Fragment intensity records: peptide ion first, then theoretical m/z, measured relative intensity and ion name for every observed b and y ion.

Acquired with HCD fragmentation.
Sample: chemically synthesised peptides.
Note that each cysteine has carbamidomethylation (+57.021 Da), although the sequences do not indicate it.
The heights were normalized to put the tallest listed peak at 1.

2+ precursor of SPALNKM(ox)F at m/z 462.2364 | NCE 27
```text
- {418.720, 1.000} (y7^2)
- {739.381, 0.480} (y6)
- {185.092, 0.410} (b2)
- {256.129, 0.370} (b3)
- {555.260, 0.330} (y4)
- {668.344, 0.290} (y5)
- {611.351, 0.170} (b6)
- {166.086, 0.140} (y1)
- {441.217, 0.120} (y3)
- {313.122, 0.110} (y2)
- {369.213, 0.090} (b4)
- {379.697, 0.060} (b7^2)
- {758.387, 0.060} (b7)
- {483.256, 0.050} (b5)
- {836.433, 0.030} (y7)
- {370.194, 0.020} (y6^2)
```

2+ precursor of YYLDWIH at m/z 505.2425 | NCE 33
```text
- {156.077, 1.000} (y1)
- {683.351, 0.580} (y5)
- {269.161, 0.310} (y2)
- {570.267, 0.290} (y4)
- {327.134, 0.200} (b2)
- {846.414, 0.190} (y6)
- {455.240, 0.160} (y3)
```

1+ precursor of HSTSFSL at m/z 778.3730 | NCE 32
```text
- {225.098, 1.000} (b2)
- {560.246, 0.230} (b5)
- {413.178, 0.200} (b4)
- {647.278, 0.160} (b6)
- {326.146, 0.120} (b3)
- {219.134, 0.090} (y2)
- {366.202, 0.050} (y3)
- {554.282, 0.030} (y5)
- {641.314, 0.030} (y6)
```